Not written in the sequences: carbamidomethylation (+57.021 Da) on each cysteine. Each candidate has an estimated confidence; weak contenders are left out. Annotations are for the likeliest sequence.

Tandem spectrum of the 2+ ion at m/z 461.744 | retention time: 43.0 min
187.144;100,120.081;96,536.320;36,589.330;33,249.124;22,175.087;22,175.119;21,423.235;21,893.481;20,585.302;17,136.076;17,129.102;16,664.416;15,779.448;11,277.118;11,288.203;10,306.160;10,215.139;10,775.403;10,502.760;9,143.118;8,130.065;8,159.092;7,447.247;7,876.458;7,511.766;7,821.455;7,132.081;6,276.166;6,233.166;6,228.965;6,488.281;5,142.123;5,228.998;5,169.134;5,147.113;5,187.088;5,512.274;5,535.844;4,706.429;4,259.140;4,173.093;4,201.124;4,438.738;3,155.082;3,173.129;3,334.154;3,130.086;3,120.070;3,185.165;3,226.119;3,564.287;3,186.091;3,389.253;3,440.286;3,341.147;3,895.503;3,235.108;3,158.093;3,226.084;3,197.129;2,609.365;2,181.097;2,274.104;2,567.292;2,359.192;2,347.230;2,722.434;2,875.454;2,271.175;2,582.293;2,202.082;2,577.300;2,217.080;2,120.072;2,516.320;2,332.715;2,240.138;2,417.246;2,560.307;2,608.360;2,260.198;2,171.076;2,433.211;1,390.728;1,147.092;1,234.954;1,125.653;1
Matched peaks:
immonium F: 120.081
y5: 589.330
y1: 175.119
y2: 288.203
a2: 306.160
y6: 775.403
immonium W: 159.092
y4: 488.281
b2: 334.154
y1-NH3: 158.093
y2-NH3: 271.175
y3: 417.246
Potential peptides:
  FWTAELR | confident, 99%
Calculated mass: 921.4709 Da | Cleavages seen: 6 of 6 | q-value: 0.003 | Measured neutral mass: 921.473 Da

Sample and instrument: Sample details: organism: Metallosphaera javensis and Candidatus Micrarchaeota ARM-1; material: whole cells; treatment: co-culture with symbiont ARM-1. Digested with trypsin. The instrument in this experiment was Orbitrap Exploris 480; ions were fragmented by HCD.